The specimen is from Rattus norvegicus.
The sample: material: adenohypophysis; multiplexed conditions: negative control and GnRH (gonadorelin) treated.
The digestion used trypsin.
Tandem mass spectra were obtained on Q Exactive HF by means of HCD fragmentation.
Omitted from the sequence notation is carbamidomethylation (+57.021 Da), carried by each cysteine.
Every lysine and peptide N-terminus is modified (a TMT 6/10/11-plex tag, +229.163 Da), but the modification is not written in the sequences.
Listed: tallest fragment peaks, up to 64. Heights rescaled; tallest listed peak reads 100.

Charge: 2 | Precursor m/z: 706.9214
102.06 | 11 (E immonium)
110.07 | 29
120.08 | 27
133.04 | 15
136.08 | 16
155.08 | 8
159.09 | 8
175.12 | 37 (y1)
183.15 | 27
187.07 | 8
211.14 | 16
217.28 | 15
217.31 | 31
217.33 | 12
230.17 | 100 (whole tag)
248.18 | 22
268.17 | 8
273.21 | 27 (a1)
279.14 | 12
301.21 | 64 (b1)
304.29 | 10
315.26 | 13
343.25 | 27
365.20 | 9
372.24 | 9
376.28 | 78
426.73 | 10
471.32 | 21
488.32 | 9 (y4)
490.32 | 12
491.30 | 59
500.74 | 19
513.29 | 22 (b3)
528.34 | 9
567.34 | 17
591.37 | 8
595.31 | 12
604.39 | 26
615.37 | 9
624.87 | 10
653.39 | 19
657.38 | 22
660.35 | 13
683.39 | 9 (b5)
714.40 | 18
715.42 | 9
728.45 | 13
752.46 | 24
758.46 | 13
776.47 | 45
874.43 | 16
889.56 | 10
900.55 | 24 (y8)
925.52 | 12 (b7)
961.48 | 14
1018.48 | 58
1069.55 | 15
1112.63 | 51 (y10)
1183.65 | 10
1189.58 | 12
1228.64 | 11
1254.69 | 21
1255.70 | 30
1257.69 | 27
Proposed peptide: APDVAIEVLTR
Posterior probability: 99%
Mods: only the fixed ones
Formula: C60[13C]4H110N15[15N]O19
Theoretical neutral mass: 1411.8238 Da
Precursor mass error: +3.2 ppm
Bonds covered: 5 of 10
Stretches of unproven order: P2-D3, V4-A5, I6-E7, V8-T10